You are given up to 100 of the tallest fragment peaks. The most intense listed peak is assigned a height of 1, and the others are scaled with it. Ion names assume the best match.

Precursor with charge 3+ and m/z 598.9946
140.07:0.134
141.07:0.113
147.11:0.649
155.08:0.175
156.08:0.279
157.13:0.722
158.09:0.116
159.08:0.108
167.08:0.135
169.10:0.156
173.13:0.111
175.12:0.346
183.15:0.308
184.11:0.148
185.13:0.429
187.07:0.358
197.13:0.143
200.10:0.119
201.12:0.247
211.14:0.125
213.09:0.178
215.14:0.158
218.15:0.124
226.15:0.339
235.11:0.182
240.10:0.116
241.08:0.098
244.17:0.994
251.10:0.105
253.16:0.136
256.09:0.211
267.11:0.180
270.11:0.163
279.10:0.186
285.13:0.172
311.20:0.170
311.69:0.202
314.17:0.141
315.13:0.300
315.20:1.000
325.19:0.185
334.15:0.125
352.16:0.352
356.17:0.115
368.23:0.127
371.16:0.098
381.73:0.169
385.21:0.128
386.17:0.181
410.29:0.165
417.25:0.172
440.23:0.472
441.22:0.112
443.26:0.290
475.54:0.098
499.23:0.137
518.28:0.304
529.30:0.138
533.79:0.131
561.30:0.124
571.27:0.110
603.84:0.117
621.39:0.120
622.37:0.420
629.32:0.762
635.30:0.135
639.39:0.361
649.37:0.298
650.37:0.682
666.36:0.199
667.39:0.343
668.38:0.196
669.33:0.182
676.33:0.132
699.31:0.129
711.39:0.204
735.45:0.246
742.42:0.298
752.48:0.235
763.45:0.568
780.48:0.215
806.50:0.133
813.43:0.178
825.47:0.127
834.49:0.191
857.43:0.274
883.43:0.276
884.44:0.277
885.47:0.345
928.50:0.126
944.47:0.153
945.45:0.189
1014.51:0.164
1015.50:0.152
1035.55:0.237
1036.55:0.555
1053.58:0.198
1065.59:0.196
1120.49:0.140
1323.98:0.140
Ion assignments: 147.11 (y1 +K), 244.17 (y2 +P), 315.20 (y3 +A), 443.26 (y4 +Q), 629.32 (y6 +GE), 742.42 (y7 +L), 857.43 (y8 +D), 944.47 (y9 +S), 1015.50 (y10 +A), 667.39 (b6), 780.48 (b7 +I), 1053.58 (b10 +ASD), 226.15 (y2-H2O), 213.09 (b2-NH3), 440.23 (b4-NH3), 649.37 (b6-H2O), 650.37 (b6-NH3), 325.19 (b6-H2O^2), 763.45 (b7-NH3), 381.73 (b7-H2O^2), 834.49 (b8-NH3), 417.25 (b8-H2O^2), 1035.55 (b10-H2O), 1036.55 (b10-NH3), 518.28 (b10-H2O^2), 639.39 (a6), 752.48 (a7), 315.13 (GEQ internal), 386.17 (GEQA internal)
Rank 1: QTARPIIASDLGEQAPK, almost certain
Modifications: none | Elemental formula: C77H131N23O26 | Calculated mass: 1793.9636 Da | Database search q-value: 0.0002 | Taxon: Madurella mycetomatis | Measured neutral mass: 1793.962 Da

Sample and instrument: Species sampled: Madurella mycetomatis. Experimental condition: strain: MM55; material: mycelia; treatment: iron limitation; time: 7 days; medium: iron-deplete yeast nitrogen base with glucose and glutamine, pH 6.5; extract: SDS lysate, FASP tryptic digest. Digestion: trypsin. Instrument = Q Exactive; fragmentation = HCD.